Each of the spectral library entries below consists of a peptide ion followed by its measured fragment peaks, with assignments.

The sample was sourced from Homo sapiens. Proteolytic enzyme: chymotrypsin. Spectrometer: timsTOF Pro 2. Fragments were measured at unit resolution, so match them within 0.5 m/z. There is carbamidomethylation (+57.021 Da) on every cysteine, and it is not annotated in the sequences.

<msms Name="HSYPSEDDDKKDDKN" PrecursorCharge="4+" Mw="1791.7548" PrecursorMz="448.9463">
<mz>388.19 611.79 602.28 546.77 611.29 602.78 491.24 389.20 340.17 481.74 487.28 554.26 358.18 547.27 545.26 654.80 489.25 263.66 225.13 529.75 646.29 359.19 572.27 489.75 490.76 620.33 555.26 683.28 816.33 655.30 376.21 207.12 747.41 526.95 603.29 637.28 573.26 536.58 645.79 370.18</mz>
<int>100 43 41 40 39 36 32 29 27 23 23 22 21 20 19 18 16 16 15 14 14 14 14 12 12 12 12 11 11 10 10 10 10 10 10 9 9 9 9 9</int>
<ion>"b3" "" "y5-NH3 or y10-H2O++" "y9++" "y10++" "" "y4" "b3 M+1" "" "" "" "" "y3-H2O" "" "" "y11++" "y8++" "" "b2" "" "" "" "b5" "" "" "" "" "b6-H2O" "b7" "" "y3" "b2-H2O" "y6" "" "" "" "" "" "" "b3-H2O"</ion>
</msms>
Posterior probability: 0.99

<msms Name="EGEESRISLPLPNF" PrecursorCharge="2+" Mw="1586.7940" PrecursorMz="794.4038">
<mz>377.21 587.34 1211.61 1001.48 378.22 1212.60 588.34 1002.48 606.34 550.29 785.90 1003.49 785.40 360.19 549.80 700.42 712.38 812.42 589.35 786.43 422.28 1213.62 654.87 490.29 379.22 749.88 1098.53 890.95 655.86 757.23 801.38 787.44 802.39 703.53 711.88 444.74 786.40 909.05 1213.59 728.65</mz>
<int>100 55 33 27 22 20 18 17 8 8 7 7 6 5 5 5 4 4 4 4 3 3 3 3 3 3 3 3 3 3 3 3 2 2 2 2 2 2 2 2</int>
<ion>"y3" "y5" "b11" "b9" "y3 M+1" "b11 M+1" "y5 M+1" "b9 M+1" "b11++" "" "" "" "precursor-H2O++" "y3-NH3" "" "y6" "" "" "" "" "" "" "" "y4" "" "" "b10" "" "" "" "b7" "" "" "" "" "" "" "" "" ""</ion>
</msms>
Posterior probability: 0.99

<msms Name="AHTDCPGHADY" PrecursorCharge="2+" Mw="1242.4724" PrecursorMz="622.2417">
<mz>613.26 613.76 1035.38 659.30 438.70 586.75 531.73 587.25 209.14 578.25 522.73 310.18 523.23 1036.38 532.23 474.22 522.28 614.26 739.30 585.23 819.32 577.74 465.22 540.74 439.20 494.23 660.30 496.22 1037.37 741.29 297.14 876.34 493.23 1000.48 935.33 614.35 668.26 394.18 587.75 274.16</mz>
<int>100 68 64 50 44 44 42 29 26 26 24 24 23 21 21 20 19 19 18 18 17 17 16 15 15 15 13 13 12 12 12 11 10 10 10 10 10 10 10 9</int>
<ion>"precursor-H2O++" "" "y9" "y6" "b8++" "y10++" "b10++" "" "b2" "" "" "b3" "" "y9 M+1" "" "b9++" "" "" "b7" "b5" "y7" "" "" "" "" "" "y6 M+1" "" "" "" "y2" "b8" "" "" "" "" "" "" "" ""</ion>
</msms>
Posterior probability: 0.99

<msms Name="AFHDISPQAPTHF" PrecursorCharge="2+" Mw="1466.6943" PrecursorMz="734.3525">
<mz>625.32 797.41 884.43 625.82 671.33 471.23 501.27 584.31 626.33 798.41 725.37 885.43 356.20 997.50 585.30 303.18 653.32 726.36 672.34 556.31 1113.54 968.46 1112.51 651.83 572.30 616.32 699.36 502.28 600.30 628.85 661.34 883.43 897.43 700.36 660.84 702.85 357.21 554.55 616.82 725.87</mz>
<int>100 59 58 53 48 46 44 43 34 26 24 24 22 18 18 18 18 18 16 15 15 15 12 12 12 11 11 10 10 10 9 8 7 7 7 7 7 7 7 6</int>
<ion>"y11++" "y7" "y8" "" "b6" "b4" "y4" "b5" "" "y7 M+1" "precursor-H2O++" "y8 M+1" "b3" "y9" "b5 M+1" "y2" "b6-H2O" "" "b6 M+1" "a5" "" "" "y10" "b12++" "y5" "y11-H2O++" "" "y4 M+1" "" "" "" "" "" "" "" "" "b3 M+1" "" "" ""</ion>
</msms>
Posterior probability: 0.99